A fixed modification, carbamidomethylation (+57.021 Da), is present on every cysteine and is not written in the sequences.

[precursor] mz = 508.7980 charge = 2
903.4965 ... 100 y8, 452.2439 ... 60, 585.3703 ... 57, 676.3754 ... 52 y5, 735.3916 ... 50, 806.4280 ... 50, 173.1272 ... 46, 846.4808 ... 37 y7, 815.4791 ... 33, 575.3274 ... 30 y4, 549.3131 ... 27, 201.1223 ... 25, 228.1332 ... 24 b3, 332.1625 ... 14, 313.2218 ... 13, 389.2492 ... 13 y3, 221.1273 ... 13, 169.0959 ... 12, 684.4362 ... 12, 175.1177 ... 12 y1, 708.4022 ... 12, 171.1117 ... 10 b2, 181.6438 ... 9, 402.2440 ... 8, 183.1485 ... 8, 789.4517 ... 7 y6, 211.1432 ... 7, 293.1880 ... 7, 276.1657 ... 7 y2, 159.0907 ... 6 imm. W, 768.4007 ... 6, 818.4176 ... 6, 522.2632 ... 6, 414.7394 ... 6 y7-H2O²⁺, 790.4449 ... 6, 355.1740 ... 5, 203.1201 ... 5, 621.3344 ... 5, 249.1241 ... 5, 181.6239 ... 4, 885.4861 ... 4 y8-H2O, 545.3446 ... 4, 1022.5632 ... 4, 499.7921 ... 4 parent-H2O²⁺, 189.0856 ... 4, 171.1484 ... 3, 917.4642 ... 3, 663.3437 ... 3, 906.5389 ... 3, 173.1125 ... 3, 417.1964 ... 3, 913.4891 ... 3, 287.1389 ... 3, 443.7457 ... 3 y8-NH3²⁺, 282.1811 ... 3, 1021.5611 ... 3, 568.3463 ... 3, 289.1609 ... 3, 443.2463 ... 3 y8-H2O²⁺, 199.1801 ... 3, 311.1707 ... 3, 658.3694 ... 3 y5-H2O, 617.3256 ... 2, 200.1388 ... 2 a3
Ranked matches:
- LGGLTWLTR, confident
Theoretical neutral mass: 1015.5815 Da
Mass error: -0.0 ppm
Cleavages seen: 8 of 8
Observed mass: 1015.581 Da

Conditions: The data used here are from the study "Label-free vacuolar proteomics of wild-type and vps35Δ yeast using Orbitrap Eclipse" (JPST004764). Sample source (organism): Saccharomyces cerevisiae. Vacuole isolation from stationary-phase cells; digestion with the Preomics iST kit; label-free DDA on an Orbitrap Eclipse with FAIMS (-45/-65 V); Proteome Discoverer search against UniProt yeast, 1% FDR. Sample details: strain: BY4741; material: isolated vacuoles; genotype: vps35 deletion; time: stationary phase. The digestion used trypsin. Instrument and fragmentation method: Orbitrap Eclipse, HCD.